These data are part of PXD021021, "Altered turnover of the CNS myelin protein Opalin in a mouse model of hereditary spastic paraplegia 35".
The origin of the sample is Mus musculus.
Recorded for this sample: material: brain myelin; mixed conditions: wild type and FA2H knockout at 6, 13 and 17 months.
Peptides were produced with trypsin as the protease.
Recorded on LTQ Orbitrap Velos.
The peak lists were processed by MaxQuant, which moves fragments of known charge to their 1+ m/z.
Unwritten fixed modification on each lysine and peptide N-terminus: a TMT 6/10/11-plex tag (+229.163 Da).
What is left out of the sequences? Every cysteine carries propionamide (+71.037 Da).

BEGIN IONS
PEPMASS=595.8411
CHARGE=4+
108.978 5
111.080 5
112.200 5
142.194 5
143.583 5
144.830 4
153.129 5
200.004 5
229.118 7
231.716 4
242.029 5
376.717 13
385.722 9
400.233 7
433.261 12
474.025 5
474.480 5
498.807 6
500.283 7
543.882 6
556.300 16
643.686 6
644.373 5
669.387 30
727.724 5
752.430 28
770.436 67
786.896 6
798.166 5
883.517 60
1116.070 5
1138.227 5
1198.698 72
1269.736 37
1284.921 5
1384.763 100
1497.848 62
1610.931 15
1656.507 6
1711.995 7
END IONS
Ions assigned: 1198.698 is y8; 400.233 is y8^3; 1269.736 is y9; 1384.763 is y10; 1497.848 is y11; 1610.931 is y12; 1711.995 is y13; 556.300 is b2; 669.387 is b3; 770.436 is b4; 883.517 is b5; 752.430 is b4-H2O; 229.118 is int. ID
Sequence: YYITIIDAPGHRDFIK 0.90
Elemental formula: C107[13C]8H176N24[15N]2O28; Error: -0.1 ppm; Cleavages seen: 7 of 15; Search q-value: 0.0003; Observed mass: 2379.335 Da